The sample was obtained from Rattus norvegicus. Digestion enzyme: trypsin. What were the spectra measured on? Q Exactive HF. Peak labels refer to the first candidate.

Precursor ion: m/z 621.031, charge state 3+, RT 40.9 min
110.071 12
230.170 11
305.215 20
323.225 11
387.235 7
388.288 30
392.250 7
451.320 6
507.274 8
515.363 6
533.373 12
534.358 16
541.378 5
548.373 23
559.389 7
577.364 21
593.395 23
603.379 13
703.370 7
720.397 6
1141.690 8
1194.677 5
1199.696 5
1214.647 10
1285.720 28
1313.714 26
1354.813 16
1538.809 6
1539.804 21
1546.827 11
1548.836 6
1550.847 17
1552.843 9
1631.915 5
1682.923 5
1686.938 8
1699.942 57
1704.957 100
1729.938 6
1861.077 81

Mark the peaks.
m/z 451.320: y1 +K(tmtpro)
m/z 548.373: y2 +P
m/z 1141.690: y9
m/z 1354.813: y11 +GR
m/z 392.250: b1 +(tmtpro)-S
m/z 507.274: b2 +N(deam)
m/z 720.397: b4 +GR
m/z 1214.647: b10
m/z 1313.714: b11 +V
m/z 703.370: b4-NH3
m/z 1285.720: a11
m/z 1861.077: parent
m/z 305.215: cleaved tag

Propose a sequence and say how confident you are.
(tmtpro)-SN(deam)GRPPTAGAVPK(tmtpro)
Certainty: 99%

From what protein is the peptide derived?
Transmembrane protein 63B (Tmem63b, A0ABK0LLA6), residues 755 to 767.

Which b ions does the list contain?
b1, b2, b4, b10 and b11.

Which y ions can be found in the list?
y1, y2, y9 and y11.